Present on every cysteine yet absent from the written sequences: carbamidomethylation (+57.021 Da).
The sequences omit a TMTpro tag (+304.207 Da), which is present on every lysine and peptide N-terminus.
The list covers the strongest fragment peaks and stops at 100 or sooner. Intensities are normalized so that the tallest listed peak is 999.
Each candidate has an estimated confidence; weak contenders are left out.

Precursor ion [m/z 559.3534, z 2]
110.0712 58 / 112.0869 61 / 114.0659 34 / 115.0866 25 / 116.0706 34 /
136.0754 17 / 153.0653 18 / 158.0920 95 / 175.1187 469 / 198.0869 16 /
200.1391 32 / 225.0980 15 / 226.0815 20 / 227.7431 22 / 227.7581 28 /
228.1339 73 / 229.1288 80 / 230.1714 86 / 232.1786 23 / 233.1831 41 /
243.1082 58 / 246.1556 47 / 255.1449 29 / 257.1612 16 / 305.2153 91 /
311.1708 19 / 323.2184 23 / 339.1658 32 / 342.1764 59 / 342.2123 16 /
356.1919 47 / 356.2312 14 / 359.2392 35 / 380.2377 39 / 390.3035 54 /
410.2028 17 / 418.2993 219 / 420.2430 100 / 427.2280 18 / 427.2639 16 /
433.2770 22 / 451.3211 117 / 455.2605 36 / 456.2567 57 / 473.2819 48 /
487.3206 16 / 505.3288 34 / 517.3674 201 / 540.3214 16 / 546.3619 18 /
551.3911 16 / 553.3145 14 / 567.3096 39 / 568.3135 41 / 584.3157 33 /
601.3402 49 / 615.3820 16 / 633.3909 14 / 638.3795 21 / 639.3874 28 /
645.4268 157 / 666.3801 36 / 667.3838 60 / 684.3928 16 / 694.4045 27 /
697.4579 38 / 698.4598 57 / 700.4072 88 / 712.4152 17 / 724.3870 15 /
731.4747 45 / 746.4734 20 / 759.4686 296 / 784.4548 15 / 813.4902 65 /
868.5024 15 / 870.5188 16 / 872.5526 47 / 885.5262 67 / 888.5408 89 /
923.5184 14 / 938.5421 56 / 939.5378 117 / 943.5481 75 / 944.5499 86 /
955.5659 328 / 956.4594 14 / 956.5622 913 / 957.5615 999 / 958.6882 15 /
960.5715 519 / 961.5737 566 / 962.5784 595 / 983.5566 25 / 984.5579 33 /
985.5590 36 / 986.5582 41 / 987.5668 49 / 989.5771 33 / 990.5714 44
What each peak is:
mz,ion
175.1187,y1
246.1556,y2
359.2392,y3
473.2819,y4
601.3402,y5
700.4072,y6
418.2993,b1
517.3674,b2
645.4268,b3
759.4686,b4
872.5526,b5
158.0920,y1-NH3
229.1288,y2-NH3
342.2123,y3-NH3
456.2567,y4-NH3
584.3157,y5-NH3
390.3035,a1
731.4747,a4
342.1764,int VQN
356.1919,int QNI
427.2280,int QNIA
455.2605,int VQNI
112.0869,imm. R-NH3
305.2153,tag ion
Ranked matches: {"LVQNIAR": 0.99}
Molecular formula: C43[13C]7H89N13[15N]2O13
Error: -1.6 ppm
Matched intensity: 27%
Protein: Paired amphipathic helix protein Sin3b (SIN3B, O75182)
Taxon: Homo sapiens
Observed mass: 1116.692 Da

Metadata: In terms of species, the sample is from Homo sapiens. Experimental condition: material: cells. The peptides come from proteins digested with trypsin. The fragments were produced by HCD.